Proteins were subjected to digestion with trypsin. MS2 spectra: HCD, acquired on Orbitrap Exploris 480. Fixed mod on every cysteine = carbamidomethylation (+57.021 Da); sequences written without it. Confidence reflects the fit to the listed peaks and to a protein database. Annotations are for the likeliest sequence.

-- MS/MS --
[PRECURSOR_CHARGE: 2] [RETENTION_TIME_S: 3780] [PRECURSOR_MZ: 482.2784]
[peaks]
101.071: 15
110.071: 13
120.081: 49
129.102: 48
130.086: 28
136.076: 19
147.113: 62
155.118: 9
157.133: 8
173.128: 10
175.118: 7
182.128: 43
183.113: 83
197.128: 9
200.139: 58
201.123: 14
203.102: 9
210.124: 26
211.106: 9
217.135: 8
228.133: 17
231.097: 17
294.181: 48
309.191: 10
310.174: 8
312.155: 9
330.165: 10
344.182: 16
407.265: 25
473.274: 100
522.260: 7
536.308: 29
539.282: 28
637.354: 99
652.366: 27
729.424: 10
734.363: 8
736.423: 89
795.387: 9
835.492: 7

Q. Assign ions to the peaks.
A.
147.113 y1 +K
294.181 y2 +F
407.265 y3 +L
536.308 y4 +E
637.354 y5 +T
736.423 y6 +V
835.492 y7 +V
228.133 b2 +QV
129.102 y1-H2O
130.086 y1-NH3
210.124 b2-H2O
211.106 b2-NH3
309.191 b3-H2O
310.174 b3-NH3
539.282 b5-H2O
652.366 b6-H2O
101.071 a1
200.139 a2
473.274 parent-H2O^2
173.128 VT-CO internal
183.113 VT-H2O internal
201.123 VT internal
203.102 TE-CO internal
231.097 TE internal
312.155 VTE-H2O internal
330.165 VTE internal
344.182 TEL internal
120.081 imm. F

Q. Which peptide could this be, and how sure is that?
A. QVVTELFK
Estimated confidence: secure, 99%
Alternative assignments: nothing close

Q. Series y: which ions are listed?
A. y1, y2, y3, y4, y5, y6 and y7.

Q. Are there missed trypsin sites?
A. The peptide contains none.

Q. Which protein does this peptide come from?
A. Large ribosomal subunit protein bL17 (rplQ, A0A139L2S4, Bacteroides intestinalis), residues 74 to 81.